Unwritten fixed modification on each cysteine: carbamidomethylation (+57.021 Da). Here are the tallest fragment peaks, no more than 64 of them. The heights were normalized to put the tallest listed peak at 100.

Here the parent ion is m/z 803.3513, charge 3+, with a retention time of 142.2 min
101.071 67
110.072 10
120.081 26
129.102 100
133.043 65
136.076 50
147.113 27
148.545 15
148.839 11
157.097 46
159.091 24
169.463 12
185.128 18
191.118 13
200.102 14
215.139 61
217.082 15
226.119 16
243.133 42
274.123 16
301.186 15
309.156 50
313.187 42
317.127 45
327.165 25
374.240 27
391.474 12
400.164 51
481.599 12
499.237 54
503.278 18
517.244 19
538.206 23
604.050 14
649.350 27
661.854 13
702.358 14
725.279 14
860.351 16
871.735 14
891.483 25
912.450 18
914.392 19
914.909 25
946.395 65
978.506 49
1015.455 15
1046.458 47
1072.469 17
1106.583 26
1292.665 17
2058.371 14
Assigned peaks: [(147.113, "y1 +K"), (538.206, "y4 +CCA"), (860.351, "y14²⁺"), (946.395, "y16²⁺ +AT"), (1046.458, "y18²⁺ +TV"), (157.097, "b1 +(+43.01)-L"), (317.127, "b2 +C"), (517.244, "b4 +TV"), (400.164, "b3-H2O"), (499.237, "b4-H2O"), (129.102, "a1"), (133.043, "imm C(cam)"), (136.076, "imm Y")]
Interpretation: (+43.01)-LCTVATLRETYGEM(+15.99)ADCCAK - 40%
Observed mass: 2407.032 Da

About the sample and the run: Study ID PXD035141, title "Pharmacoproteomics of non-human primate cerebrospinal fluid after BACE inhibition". The biological source of the sample is Macaca mulatta. Conditions of this sample: material: cerebrospinal fluid. Cleaved with trypsin. Fragmentation: HCD; instrument: Q Exactive.